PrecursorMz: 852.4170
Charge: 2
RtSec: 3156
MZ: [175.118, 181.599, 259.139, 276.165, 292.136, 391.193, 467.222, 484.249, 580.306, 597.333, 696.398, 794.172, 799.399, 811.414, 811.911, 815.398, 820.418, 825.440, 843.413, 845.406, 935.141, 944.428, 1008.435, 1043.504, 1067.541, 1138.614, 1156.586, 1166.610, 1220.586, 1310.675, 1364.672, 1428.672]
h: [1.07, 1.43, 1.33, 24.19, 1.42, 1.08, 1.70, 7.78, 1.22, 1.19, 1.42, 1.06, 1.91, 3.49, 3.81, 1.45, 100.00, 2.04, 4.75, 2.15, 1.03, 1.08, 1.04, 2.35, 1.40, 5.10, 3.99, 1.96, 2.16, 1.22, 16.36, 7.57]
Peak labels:
175.118 y_1
259.139 y_2-NH3
276.165 y_2
391.193 y_3
467.222 b_4-NH3
484.249 b_4
580.306 b_5-NH3
597.333 b_5
696.398 b_6
815.398 y_7-CH4SO
820.418 precursor-CH4SO²⁺
825.440 b_7
843.413 precursor-H2O²⁺
1008.435 y_8
1043.504 y_9-CH4SO
1067.541 b_9
1138.614 a_10
1156.586 y_10-CH4SO
1166.610 b_10
1220.586 y_10
1364.672 b_12-CH4SO
1428.672 b_12
Likeliest peptide: (+27.99)-IRADIVENQVM(+15.99)DTR, 80%

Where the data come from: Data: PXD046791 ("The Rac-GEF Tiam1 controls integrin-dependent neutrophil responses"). This one is from Mus musculus. Sample details: material: neutrophils; treatment: fMLP; bait GST-Rac1-G15A; extract: GST-Rac1-G15A pull-down, high-pH reversed-phase fractions. Proteolytic enzyme: trypsin. Precursors were fragmented using HCD; instrument: Orbitrap Fusion Lumos.